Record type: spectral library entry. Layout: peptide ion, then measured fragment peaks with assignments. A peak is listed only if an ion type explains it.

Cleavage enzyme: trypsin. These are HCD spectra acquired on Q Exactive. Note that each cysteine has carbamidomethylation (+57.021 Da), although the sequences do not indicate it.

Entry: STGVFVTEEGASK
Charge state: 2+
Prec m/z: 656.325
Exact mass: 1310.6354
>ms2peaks
102.055 ... 5 (imm(E)); 120.081 ... 31 (imm(F)); 129.102 ... 52 (y1-H2O+); 130.086 ... 7 (y1-NH3+); 147.113 ... 10 (y1+)
157.097 ... 7 (GV internal); 159.077 ... 8 (TG internal); 161.092 ... 25 (a2+); 171.076 ... 22 (b2-H2O+); 173.128 ... 8 (VT-CO internal)
189.087 ... 38 (b2+); 201.124 ... 9 (VT internal); 219.149 ... 14 (VF-CO internal); 228.098 ... 90 (b3-H2O+); 234.145 ... 11 (y2+)
246.108 ... 34 (b3+); 247.144 ... 7 (VF internal); 258.145 ... 4 (TGV internal); 304.165 ... 4 (GVF internal); 317.181 ... 54 (a4+)
327.167 ... 10 (b4-H2O+); 345.177 ... 22 (b4+); 362.203 ... 29 (y4+); 474.235 ... 9 (b5-H2O+); 491.243 ... 16 (y5+)
573.304 ... 4 (b6-H2O+); 620.287 ... 15 (y6+); 721.336 ... 86 (y7+); 820.404 ... 51 (y8+); 967.471 ... 100 (y9+)
ID confidence: high